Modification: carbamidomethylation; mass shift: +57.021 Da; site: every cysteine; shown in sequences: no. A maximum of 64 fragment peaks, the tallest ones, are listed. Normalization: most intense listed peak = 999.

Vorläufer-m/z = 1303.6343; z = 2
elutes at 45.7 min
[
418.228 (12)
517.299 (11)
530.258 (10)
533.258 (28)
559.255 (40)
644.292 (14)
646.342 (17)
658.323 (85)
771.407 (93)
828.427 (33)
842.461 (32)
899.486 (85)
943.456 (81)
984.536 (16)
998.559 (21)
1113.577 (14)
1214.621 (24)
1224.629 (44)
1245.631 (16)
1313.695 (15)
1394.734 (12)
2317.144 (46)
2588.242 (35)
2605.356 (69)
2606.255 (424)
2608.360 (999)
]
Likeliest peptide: ASMPGMMDTVLNLGLNDETVEGLAK
How sure: 60%
Lower-ranked matches: other 40%
Measured neutral mass: 2605.254 Da
Fragment matches:
[
418.228 (12) unknown
517.299 (11) y_5
530.258 (10) unknown
533.258 (28) unknown
559.255 (40) unknown
644.292 (14) unknown
646.342 (17) unknown
658.323 (85) unknown
771.407 (93) unknown
828.427 (33) unknown
842.461 (32) unknown
899.486 (85) unknown
943.456 (81) y_9-H2O
984.536 (16) unknown
998.559 (21) unknown
1113.577 (14) unknown
1214.621 (24) unknown
1224.629 (44) unknown
1245.631 (16) y_12
1313.695 (15) unknown
1394.734 (12) unknown
2317.144 (46) y_22
2588.242 (35) unknown
2605.356 (69) unknown
2606.255 (424) parent
2608.360 (999) unknown
]

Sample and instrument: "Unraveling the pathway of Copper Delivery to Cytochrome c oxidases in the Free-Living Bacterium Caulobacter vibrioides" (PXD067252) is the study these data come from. The sample originates from Caulobacter vibrioides NA1000. Sample details: strain: NA1000; material: whole cells. The digesting enzyme was trypsin. Mass spectrometer used: timsTOF Pro.